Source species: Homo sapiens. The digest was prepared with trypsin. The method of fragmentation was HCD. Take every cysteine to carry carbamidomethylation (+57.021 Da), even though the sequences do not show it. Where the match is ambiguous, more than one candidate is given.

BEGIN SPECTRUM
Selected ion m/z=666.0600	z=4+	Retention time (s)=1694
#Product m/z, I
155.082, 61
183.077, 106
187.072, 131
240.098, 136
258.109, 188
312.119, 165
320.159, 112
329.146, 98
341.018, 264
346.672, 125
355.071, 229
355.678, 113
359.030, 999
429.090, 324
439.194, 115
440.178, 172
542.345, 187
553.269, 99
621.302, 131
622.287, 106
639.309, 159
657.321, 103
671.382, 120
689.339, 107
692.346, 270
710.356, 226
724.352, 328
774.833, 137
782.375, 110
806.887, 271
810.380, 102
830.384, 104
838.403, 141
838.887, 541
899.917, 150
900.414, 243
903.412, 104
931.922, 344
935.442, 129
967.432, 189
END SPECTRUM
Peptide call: QAEQLSAAGEGGDAGRM(ox)DTEEARPAK - highly likely, 90%
Formula: C105H173N35O44S | Calculated monoisotopic mass: 2660.2096 Da | Precursor mass error: +0.5 ppm | Bond coverage: 10 of 25 | Taxon: Homo sapiens
Labelled peaks:
m/z 183.077: b2-17
m/z 187.072: internal-GE
m/z 240.098: internal-EQ-18
m/z 258.109: internal-EQ
m/z 312.119: b3-17
m/z 329.146: b3
m/z 439.194: b4-18
m/z 440.178: b4-17
m/z 542.345: y5
m/z 553.269: b5-17
m/z 639.309: b6-18
m/z 657.321: b6
m/z 671.382: y6
m/z 710.356: b7-18
m/z 724.352: y13^2
m/z 782.375: b8-17
m/z 806.887: y16-64^2
m/z 810.380: y15^2
m/z 830.384: y16-17^2
m/z 838.403: b9-18
m/z 838.887: y16^2
m/z 899.917: y18-64^2
m/z 900.414: y18-64^2 iso1
m/z 903.412: y17^2
m/z 931.922: y18^2
m/z 935.442: y19-64^2
m/z 967.432: y19^2